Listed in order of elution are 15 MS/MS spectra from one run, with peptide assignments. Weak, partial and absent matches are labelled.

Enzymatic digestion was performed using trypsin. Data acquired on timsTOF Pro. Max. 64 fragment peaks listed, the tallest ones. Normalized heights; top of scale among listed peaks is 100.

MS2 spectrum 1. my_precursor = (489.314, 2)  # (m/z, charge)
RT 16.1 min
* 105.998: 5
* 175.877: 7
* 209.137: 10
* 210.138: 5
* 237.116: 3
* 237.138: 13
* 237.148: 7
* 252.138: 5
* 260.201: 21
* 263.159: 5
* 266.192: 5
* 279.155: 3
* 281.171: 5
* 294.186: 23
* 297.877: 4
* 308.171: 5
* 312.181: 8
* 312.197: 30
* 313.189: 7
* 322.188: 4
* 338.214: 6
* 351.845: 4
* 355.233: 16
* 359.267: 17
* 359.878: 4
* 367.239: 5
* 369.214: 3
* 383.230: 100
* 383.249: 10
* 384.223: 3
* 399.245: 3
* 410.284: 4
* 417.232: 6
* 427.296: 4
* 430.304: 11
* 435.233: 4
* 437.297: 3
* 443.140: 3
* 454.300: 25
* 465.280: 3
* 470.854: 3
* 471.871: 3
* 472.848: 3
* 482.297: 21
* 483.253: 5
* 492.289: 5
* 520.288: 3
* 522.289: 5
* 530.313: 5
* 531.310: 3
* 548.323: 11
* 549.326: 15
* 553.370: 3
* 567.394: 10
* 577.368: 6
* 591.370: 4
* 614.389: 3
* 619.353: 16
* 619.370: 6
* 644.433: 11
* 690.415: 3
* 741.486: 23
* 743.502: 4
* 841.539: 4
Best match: HVPTLAVLK 0.99
Elemental formula: C46H80N12O11 | Theoretical neutral mass: 976.6070 Da | Intensity explained: 46%
Fragment matches:
260.20,y2+
359.27,y3+
430.30,y4+
644.43,y6+
741.49,y7+
237.14,b2+
435.23,b4+
548.32,b5+
619.35,b6+
417.23,b4-H2O+
530.31,b5-H2O+
209.14,a2+
383.23,internal PTLA
482.30,internal PTLAV

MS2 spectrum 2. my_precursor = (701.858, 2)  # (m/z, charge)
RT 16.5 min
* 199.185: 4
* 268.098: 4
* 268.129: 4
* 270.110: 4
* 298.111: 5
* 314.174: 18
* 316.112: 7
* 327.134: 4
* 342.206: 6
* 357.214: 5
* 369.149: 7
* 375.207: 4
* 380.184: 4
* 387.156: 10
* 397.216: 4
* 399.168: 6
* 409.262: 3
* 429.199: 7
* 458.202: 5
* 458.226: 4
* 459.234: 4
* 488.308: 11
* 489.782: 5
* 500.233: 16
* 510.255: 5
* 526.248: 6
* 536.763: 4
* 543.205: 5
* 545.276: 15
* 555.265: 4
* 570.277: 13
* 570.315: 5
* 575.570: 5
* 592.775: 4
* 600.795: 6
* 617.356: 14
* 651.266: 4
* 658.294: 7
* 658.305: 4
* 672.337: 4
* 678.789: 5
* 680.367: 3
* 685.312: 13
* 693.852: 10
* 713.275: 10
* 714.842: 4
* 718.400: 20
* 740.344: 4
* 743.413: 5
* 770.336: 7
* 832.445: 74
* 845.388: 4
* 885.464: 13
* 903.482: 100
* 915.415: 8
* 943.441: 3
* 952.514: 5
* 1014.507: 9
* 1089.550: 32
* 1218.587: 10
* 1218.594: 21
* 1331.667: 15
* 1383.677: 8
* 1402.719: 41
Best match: ALEE[+57.0215]ANTELEVK 0.90
Elemental formula: C59H99N15O24 | Theoretical neutral mass: 1401.6987 Da | Intensity explained: 65% | Protein match: Keratin, type I cytoskeletal 17 (KRT17, Q04695)
Fragment matches:
488.31,y4+
617.36,y5+
718.40,y6+
832.45,y7+
903.48,y8+
1089.55,y9+
545.28,y9++
1218.59,y10+
1331.67,y11+
314.17,b3+
500.23,b4+
685.31,b6+
915.42,b8+
357.21,y3-H2O+
885.46,y8-H2O+
536.76,y9-NH3++
600.80,y10-H2O++
1402.72,p+
316.11,internal EE[+57.0215]
342.21,internal LEV
429.20,internal LEE[+57.0215]
458.23,internal NTEL

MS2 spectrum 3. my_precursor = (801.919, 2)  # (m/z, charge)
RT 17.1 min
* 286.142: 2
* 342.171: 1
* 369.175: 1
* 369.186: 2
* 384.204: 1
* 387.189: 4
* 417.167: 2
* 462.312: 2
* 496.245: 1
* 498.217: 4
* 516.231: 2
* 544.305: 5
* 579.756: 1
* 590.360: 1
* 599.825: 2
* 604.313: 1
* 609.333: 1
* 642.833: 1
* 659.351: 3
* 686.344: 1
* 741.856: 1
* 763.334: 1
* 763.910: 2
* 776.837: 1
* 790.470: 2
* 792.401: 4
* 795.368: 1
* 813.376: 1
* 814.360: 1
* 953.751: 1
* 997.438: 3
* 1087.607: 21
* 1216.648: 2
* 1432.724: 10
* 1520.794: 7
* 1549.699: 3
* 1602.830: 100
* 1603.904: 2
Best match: AVDTEPEATVESVKK 0.90
Elemental formula: C68H115N17O27 | Theoretical neutral mass: 1601.8148 Da | Intensity explained: 79%
Fragment matches:
590.36,y5+
790.47,y7+
1087.61,y10+
544.31,y10++
1216.65,y11+
659.35,y12++
1432.72,y13+
286.14,b3+
387.19,b4+
516.23,b5+
813.38,b8+
599.83,y11-H2O++
369.18,b4-H2O+
498.22,b5-H2O+
1602.83,p+

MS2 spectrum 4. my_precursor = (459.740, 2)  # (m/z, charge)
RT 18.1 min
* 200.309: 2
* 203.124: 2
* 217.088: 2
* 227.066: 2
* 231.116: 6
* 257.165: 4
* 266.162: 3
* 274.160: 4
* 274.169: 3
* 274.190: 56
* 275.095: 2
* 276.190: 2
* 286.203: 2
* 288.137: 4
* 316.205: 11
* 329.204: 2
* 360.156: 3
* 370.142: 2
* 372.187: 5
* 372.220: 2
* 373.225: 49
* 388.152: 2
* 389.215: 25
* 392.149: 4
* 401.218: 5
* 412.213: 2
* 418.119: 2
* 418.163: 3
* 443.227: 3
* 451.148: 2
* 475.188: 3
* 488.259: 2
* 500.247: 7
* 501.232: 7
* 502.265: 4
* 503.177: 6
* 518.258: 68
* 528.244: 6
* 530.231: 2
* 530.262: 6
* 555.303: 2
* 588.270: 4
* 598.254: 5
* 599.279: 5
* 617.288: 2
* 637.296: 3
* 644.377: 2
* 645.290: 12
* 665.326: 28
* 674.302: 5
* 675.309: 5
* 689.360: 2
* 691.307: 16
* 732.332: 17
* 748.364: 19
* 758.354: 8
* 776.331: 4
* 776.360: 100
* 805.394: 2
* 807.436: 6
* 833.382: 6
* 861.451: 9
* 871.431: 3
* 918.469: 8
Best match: GIT[-18.0106]FEDVR 0.90
Elemental formula: C41H63N11O13 | Theoretical neutral mass: 917.4607 Da | Intensity explained: 53%
Fragment matches:
274.19,y2+
389.22,y3+
518.26,y4+
665.33,y5+
748.36,y6+
861.45,y7+
401.22,b4+
530.26,b5+
645.29,b6+
257.17,y2-NH3+
372.19,y3-NH3+
500.25,y4-H2O+
501.23,y4-NH3+
373.23,a4+
502.27,a5+
918.47,p+
360.16,internal T[-18.0106]FE
392.15,internal FED

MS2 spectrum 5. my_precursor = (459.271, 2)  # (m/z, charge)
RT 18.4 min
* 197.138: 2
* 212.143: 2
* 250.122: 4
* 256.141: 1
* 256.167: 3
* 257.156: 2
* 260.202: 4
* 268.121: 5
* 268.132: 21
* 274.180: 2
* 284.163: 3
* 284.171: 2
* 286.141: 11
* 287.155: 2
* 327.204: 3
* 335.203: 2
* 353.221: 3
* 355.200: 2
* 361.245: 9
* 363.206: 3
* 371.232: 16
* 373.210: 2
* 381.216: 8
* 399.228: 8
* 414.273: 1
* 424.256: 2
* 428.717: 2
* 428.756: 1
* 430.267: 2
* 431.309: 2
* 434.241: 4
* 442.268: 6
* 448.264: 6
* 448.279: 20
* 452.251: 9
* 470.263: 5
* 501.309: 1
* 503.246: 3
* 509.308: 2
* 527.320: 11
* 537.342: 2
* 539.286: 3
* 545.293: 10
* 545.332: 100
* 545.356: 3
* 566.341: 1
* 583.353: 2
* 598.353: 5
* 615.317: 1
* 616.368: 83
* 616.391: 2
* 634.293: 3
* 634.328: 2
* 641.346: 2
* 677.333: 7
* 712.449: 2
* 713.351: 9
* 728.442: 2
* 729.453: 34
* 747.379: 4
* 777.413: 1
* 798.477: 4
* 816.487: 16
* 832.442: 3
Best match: TSLAPSTIK 0.99
Elemental formula: C40H72N10O14 | Theoretical neutral mass: 916.5229 Da | Intensity explained: 72%
Fragment matches:
361.25,y3+
448.28,y4+
545.33,y5+
616.37,y6+
729.45,y7+
816.49,y8+
373.21,b4+
470.26,b5+
430.27,y4-H2O+
527.32,y5-H2O+
598.35,y6-H2O+
798.48,y8-H2O+
284.16,b3-H2O+
355.20,b4-H2O+
452.25,b5-H2O+
539.29,b6-H2O+
274.18,a3+
442.27,a5+
268.13,internal PST-H2O
286.14,internal PST
399.23,internal PSTI

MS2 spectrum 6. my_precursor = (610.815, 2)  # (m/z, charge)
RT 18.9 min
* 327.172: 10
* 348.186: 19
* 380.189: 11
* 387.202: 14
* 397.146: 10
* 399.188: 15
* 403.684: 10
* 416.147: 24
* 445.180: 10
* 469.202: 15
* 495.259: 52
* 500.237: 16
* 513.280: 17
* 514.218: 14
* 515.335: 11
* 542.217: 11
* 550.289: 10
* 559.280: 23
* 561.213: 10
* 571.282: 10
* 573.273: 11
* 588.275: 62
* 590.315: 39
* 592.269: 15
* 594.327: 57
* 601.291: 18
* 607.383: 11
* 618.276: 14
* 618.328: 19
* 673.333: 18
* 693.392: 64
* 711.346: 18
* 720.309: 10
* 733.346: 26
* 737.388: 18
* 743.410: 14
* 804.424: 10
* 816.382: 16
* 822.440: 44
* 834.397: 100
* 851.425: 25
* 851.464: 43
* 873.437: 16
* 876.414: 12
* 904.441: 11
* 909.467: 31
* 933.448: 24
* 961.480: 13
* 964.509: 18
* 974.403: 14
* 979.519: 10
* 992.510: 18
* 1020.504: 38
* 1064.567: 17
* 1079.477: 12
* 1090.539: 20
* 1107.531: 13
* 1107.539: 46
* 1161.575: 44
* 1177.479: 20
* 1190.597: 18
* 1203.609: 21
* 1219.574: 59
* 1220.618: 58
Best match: LDT[-18.0106]SEVVFNSK 0.80 / LD[-18.0106]TSEVVFNSK 0.10
Fragment matches (best match):
348.19,y3+
495.26,y4+
594.33,y5+
693.39,y6+
822.44,y7+
909.47,y8+
992.51,y9+
1107.53,y10+
399.19,b4+
873.44,b8+
804.42,y7-H2O+
1220.62,p+

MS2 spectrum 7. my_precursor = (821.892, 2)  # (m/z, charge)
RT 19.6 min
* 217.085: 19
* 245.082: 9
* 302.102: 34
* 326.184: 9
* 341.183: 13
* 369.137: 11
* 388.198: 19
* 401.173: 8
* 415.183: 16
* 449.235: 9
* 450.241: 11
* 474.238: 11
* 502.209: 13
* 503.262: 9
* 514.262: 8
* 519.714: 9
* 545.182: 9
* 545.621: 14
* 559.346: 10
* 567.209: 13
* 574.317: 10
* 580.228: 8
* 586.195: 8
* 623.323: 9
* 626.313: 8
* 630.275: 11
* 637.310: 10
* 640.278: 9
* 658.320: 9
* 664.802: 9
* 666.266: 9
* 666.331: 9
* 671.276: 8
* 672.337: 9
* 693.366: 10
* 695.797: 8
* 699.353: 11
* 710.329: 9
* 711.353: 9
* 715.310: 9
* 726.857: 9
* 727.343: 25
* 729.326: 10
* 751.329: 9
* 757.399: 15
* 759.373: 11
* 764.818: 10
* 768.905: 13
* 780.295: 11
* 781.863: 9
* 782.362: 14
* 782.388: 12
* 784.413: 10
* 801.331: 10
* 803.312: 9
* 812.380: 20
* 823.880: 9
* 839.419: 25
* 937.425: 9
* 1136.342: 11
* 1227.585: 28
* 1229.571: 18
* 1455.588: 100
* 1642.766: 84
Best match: DEGISTAELNYTSNK with an M+1 precursor 0.70 / other 0.30
Fragment matches:
449.24,y4+
839.42,y7+
1227.59,y11+
699.35,y13++
302.10,b3+
415.18,b4+
502.21,b5+
217.09,a2+
812.38,p-H2O++

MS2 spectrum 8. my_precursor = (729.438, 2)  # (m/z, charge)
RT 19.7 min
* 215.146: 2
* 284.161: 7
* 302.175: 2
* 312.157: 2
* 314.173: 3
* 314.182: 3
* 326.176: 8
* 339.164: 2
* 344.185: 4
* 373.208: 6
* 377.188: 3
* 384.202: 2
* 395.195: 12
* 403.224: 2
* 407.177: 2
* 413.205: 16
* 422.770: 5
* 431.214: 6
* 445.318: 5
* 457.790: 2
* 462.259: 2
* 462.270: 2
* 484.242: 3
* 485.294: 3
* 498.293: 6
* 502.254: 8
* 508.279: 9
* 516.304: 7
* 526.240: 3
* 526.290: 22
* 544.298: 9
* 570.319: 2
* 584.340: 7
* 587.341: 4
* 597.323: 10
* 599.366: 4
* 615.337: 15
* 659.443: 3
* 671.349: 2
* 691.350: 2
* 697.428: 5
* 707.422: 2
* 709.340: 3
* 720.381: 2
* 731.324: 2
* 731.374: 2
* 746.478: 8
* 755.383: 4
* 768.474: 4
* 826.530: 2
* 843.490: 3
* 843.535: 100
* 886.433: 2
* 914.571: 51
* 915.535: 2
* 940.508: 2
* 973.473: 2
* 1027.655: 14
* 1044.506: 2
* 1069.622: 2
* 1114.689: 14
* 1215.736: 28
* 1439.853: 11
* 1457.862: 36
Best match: EITSLAPSTIK[+57.0215]IK 0.65 / EITSLAPSTIKIK[+57.0215] 0.05 / other 0.30
Fragment matches (best match):
445.32,y3+
659.44,y5+
746.48,y6+
843.54,y7+
914.57,y8+
457.79,y8++
1027.66,y9+
1114.69,y10+
1215.74,y11+
344.19,b3+
431.21,b4+
544.30,b5+
615.34,b6+
599.37,y11-H2O++
326.18,b3-H2O+
413.21,b4-H2O+
526.29,b5-H2O+
597.32,b6-H2O+
403.22,a4+
516.30,a5+
587.34,a6+
1457.86,p+
284.16,internal ITS-H2O
302.18,internal ITS
373.21,internal TSLA
584.34,internal PSTIK[+57.0215]
697.43,internal PSTIK[+57.0215]I

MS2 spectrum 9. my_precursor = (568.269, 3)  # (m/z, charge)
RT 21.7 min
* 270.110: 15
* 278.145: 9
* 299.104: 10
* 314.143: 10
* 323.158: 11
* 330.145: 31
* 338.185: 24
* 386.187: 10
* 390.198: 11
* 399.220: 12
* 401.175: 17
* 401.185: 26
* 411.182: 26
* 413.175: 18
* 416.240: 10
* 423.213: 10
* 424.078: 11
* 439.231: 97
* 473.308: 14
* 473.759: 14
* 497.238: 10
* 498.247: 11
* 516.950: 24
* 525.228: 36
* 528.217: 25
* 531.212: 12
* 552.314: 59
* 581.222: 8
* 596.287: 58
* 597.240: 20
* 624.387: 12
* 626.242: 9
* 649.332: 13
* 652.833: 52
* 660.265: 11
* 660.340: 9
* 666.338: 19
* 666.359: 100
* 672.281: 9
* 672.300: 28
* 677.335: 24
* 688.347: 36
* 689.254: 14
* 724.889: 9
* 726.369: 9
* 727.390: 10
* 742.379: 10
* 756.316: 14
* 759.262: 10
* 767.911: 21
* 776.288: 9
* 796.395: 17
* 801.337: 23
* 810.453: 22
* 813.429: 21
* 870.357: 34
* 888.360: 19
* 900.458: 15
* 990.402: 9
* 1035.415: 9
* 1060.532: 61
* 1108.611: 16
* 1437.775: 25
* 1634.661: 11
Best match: LC[+57.0215]HNFESFNLTYR with an M+2 precursor 0.99
Elemental formula: C76H109N21O22S | Theoretical neutral mass: 1699.7777 Da | Intensity explained: 39%
Fragment matches:
338.19,y2+
439.23,y3+
552.31,y4+
666.36,y5+
813.43,y6+
900.46,y7+
411.18,b3+
525.23,b4+
672.30,b5+
801.34,b6+
401.18,b6++
888.36,b7+
649.33,y5-NH3+
796.40,y6-NH3+
870.36,b7-H2O+

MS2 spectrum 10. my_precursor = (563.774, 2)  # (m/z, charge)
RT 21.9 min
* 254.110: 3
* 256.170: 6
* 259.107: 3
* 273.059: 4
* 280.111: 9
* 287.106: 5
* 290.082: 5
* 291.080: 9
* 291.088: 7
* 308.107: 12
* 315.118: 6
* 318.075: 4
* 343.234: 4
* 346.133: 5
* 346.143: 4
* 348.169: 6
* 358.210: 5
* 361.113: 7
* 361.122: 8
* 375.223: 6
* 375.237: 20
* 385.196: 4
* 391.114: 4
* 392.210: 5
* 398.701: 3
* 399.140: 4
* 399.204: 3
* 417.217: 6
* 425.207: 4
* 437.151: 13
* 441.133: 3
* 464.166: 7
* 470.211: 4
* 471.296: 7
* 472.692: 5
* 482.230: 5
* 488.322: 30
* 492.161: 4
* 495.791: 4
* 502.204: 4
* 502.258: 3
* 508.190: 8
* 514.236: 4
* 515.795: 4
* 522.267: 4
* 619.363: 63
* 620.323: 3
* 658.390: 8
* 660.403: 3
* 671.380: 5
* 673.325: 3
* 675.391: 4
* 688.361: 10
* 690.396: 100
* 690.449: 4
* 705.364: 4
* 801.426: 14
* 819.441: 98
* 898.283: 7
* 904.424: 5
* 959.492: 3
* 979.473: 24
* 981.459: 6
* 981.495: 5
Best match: none found

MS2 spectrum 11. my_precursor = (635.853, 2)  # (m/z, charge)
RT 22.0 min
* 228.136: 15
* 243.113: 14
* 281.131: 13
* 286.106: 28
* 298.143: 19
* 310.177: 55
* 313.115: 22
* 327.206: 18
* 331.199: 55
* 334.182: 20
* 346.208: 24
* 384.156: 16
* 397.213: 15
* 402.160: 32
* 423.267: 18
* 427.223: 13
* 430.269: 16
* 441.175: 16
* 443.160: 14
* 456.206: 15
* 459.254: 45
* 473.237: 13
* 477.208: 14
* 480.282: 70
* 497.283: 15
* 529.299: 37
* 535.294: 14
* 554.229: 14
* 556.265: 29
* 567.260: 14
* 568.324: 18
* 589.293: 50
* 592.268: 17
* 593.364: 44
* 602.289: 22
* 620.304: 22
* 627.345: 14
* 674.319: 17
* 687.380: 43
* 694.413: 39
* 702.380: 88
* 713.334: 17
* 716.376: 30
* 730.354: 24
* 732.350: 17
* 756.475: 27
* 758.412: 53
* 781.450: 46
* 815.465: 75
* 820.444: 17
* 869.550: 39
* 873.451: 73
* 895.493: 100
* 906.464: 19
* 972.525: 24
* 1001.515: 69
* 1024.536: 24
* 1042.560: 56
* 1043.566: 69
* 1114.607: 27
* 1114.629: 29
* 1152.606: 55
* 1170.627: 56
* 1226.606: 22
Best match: VQFNSTLGIYK with an M+1 precursor 0.99
Elemental formula: C59H92N14O17 | Theoretical neutral mass: 1268.6765 Da | Intensity explained: 32% | Protein match: Glutamate dehydrogenase (PBANKA_1026200, A0A509AN28)
Fragment matches:
310.18,y2+
423.27,y3+
480.28,y4+
593.36,y5+
694.41,y6+
781.45,y7+
895.49,y8+
1042.56,y9+
1170.63,y10+
228.14,b2+
1024.54,y9-H2O+
1152.61,y10-H2O+
477.21,internal QFNS
1043.57,y9+ iso1

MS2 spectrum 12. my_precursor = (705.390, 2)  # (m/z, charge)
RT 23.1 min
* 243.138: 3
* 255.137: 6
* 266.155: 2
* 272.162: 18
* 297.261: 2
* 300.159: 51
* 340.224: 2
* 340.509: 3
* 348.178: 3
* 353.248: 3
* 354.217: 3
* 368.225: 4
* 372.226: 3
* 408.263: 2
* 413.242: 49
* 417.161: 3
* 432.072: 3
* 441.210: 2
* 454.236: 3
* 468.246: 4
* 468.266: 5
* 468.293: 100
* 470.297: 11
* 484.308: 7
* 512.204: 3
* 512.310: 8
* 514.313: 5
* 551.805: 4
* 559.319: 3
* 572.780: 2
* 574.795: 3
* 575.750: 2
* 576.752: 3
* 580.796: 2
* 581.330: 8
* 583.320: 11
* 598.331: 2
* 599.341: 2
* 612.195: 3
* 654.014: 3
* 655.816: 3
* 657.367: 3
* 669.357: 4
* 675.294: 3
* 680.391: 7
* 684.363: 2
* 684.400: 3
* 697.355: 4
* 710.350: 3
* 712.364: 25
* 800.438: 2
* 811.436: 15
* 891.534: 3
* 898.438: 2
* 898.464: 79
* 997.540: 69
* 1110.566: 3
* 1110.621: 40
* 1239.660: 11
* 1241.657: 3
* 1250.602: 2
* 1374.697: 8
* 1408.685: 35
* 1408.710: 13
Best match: [+57.0215]-IEIVSVEDPPVR 0.70 / other 0.30
Fragment matches:
468.29,y4+
583.32,y5+
712.36,y6+
811.44,y7+
898.46,y8+
997.54,y9+
1110.62,y10+
1239.66,y11+
300.16,b2+
413.24,b3+
512.31,b4+
599.34,b5+
354.22,y3-NH3+
348.18,y6-NH3++
581.33,b5-H2O+
680.39,b6-H2O+
272.16,a2+

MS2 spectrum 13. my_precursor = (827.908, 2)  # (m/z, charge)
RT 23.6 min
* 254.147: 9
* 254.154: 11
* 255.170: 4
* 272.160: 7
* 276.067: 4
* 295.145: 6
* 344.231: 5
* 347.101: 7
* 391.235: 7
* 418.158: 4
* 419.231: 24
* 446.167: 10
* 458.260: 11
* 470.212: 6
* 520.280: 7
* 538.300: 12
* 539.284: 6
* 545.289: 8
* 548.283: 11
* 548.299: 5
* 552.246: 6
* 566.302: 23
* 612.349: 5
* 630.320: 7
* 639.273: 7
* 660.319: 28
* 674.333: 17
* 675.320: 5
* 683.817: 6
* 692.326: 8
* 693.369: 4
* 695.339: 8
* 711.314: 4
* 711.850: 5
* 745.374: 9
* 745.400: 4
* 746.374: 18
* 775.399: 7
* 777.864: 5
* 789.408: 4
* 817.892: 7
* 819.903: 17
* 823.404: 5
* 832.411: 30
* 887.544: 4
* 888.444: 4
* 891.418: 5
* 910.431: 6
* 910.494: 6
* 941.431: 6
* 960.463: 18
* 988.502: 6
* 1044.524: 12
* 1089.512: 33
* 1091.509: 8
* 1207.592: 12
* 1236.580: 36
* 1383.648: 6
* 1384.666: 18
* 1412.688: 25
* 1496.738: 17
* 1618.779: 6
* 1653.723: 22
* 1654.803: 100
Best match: GTIFFEQSGE[+14.0157]SDPVK 0.80 / other 0.20
Fragment matches:
458.26,y4+
545.29,y5+
745.37,y7+
832.41,y8+
960.46,y9+
1089.51,y10+
1236.58,y11+
1383.65,y12+
692.33,y12++
1496.74,y13+
272.16,b3+
419.23,b4+
566.30,b5+
695.34,b6+
823.40,b7+
910.43,b8+
683.82,y12-NH3++
254.15,b3-H2O+
548.28,b5-H2O+
391.24,a4+
538.30,a5+
1654.80,p+
552.25,internal FFEQ

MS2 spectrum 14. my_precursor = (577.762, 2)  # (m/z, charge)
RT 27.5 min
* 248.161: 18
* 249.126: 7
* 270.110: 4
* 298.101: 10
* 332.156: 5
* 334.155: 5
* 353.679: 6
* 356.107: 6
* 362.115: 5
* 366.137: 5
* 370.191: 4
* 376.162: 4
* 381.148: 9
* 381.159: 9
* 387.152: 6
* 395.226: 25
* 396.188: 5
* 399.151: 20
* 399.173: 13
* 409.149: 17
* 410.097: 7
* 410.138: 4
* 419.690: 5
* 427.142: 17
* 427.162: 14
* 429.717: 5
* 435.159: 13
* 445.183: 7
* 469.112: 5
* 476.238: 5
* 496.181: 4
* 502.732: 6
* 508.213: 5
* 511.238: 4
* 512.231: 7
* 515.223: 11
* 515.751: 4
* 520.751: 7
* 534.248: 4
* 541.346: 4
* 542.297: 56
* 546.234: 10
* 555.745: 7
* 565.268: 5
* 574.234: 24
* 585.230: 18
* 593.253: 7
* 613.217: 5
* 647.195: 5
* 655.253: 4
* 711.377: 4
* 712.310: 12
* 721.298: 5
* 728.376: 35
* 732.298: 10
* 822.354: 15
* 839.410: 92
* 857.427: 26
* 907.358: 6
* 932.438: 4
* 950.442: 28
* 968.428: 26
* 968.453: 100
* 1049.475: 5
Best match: DAE[-18.0106]EWFFTK 0.70 / DAEE[-18.0106]WFFTK 0.15 / other 0.15
Protein match: Keratin, type I cytoskeletal 14 (KRT14, P02533)
Fragment matches (best match):
248.16,y2+
395.23,y3+
542.30,y4+
728.38,y5+
857.43,y6+
968.45,y7+
298.10,b3+
427.14,b4+
613.22,b5+
907.36,b7+
839.41,y6-H2O+
950.44,y7-H2O+
511.24,y8-H2O++
270.11,a3+
399.15,a4+
585.23,a5+
334.16,internal WF
396.19,internal FFT
409.15,internal E[-18.0106]EW-H2O
427.16,internal E[-18.0106]EW

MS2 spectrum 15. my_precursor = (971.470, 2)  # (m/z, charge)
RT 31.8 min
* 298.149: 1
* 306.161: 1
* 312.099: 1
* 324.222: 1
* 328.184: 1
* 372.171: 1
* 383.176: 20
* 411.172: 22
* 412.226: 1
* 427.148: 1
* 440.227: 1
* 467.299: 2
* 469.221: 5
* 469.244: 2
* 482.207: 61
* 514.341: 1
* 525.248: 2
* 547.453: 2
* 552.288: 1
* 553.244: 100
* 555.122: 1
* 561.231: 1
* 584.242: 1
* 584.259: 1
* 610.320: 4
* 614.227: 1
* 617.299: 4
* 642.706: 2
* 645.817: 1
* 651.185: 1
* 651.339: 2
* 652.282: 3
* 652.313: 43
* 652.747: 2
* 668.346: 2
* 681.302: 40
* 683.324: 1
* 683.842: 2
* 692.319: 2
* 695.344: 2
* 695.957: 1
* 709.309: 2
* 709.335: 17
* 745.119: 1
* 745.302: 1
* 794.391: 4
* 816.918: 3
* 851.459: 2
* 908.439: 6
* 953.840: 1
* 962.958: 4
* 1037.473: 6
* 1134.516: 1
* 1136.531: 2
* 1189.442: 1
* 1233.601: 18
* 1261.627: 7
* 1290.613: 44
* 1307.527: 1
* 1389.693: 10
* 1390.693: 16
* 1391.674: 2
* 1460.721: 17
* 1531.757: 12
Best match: C[+39.9949]PAVAAVGPVENLPDYMR 0.70 / other 0.30
Fragment matches:
306.16,y2+
469.22,y3+
584.24,y4+
681.30,y5+
794.39,y6+
908.44,y7+
1037.47,y8+
1136.53,y9+
1233.60,y10+
617.30,y10++
1290.61,y11+
645.82,y11++
1389.69,y12+
695.34,y12++
1460.72,y13+
1531.76,y14+
312.10,b3+
411.17,b4+
482.21,b5+
553.24,b6+
652.31,b7+
709.34,b8+
1261.63,b13+
383.18,a4+
525.25,a6+
962.96,p-NH3++
1390.69,y12+ iso1